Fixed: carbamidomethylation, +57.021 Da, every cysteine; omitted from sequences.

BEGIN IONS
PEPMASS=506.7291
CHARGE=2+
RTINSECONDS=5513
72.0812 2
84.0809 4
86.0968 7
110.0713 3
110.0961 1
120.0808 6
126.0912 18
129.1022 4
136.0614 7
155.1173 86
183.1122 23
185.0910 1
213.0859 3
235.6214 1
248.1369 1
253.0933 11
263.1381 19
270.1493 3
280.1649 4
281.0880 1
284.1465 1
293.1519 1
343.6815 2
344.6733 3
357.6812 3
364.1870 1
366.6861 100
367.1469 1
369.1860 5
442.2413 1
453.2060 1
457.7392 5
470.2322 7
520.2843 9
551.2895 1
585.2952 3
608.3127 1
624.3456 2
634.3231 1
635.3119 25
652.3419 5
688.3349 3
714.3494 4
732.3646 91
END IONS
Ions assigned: imm(L/I) at 86.0968, imm(F) at 120.0808, b2-H3PO4 at 183.1122, int. PD-CO at 185.0910, int. PD at 213.0859, a2 at 253.0933, y2 at 263.1381, b3-H3PO4 at 280.1649, b2 at 281.0880, y6-H2O^2 at 357.6812, y3 at 364.1870, y6^2 at 366.6861, b6-NH3^2 at 367.1469, int. PDR at 369.1860, p-H3PO4^2 at 457.7392, int. PDRT at 470.2322, y4 at 520.2843, b5-H3PO4 at 551.2895, y5 at 635.3119, b6-H3PO4 at 652.3419, y6-H2O at 714.3494, y6 at 732.3646
Peptide: S(+79.97)LPDRTPF
Reliability: very strong
PTMs: phosphorylation on S1
Calculated mass: 1011.4427 Da
Precursor mass error: +1.0 ppm
Share of listed intensity explained: 69%
Cleavage: one end was not made by the enzyme

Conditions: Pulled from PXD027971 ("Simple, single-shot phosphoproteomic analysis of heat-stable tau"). Organisms in this study: Macaca mulatta and Rattus norvegicus. Digestion: trypsin. Measured on Q Exactive.